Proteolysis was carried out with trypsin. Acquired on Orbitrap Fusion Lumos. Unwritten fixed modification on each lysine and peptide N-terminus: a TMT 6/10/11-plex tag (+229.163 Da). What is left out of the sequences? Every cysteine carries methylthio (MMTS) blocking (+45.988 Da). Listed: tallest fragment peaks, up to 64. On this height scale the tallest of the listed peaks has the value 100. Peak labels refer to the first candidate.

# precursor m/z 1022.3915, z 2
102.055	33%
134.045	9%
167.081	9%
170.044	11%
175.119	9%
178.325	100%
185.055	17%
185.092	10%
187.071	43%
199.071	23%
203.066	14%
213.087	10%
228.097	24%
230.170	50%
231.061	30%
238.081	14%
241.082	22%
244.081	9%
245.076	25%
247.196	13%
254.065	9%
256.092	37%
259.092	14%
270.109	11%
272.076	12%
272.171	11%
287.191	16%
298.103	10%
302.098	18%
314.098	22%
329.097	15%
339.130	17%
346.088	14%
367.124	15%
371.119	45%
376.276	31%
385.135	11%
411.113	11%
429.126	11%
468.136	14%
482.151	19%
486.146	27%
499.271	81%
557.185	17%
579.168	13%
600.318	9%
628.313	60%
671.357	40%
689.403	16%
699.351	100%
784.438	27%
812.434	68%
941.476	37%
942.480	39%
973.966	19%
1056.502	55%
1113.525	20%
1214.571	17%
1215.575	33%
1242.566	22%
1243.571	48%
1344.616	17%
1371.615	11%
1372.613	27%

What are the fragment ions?
102.055  immonium E
187.071  y2-H2O
230.170  whole tag
287.191  b1
302.098  y3-H2O
499.271  b3
600.318  a4
628.313  b4
671.357  a5
699.351  b5
784.438  a6
812.434  b6
941.476  b7
942.480  b7 13C
1056.502  b8
1113.525  b9
1214.571  a10
1242.566  b10
1371.615  b11

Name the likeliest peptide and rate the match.
GPDEAIEDGEEGS[Phospho]EDDA (confidence 99%)

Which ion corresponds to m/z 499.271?
That peak, m/z 499.271, is b3: the first 3 residues (GPD), charge 1+.

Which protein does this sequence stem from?
EH domain-containing protein 2 (Ehd2, Q8BH64), residues 426 to 442.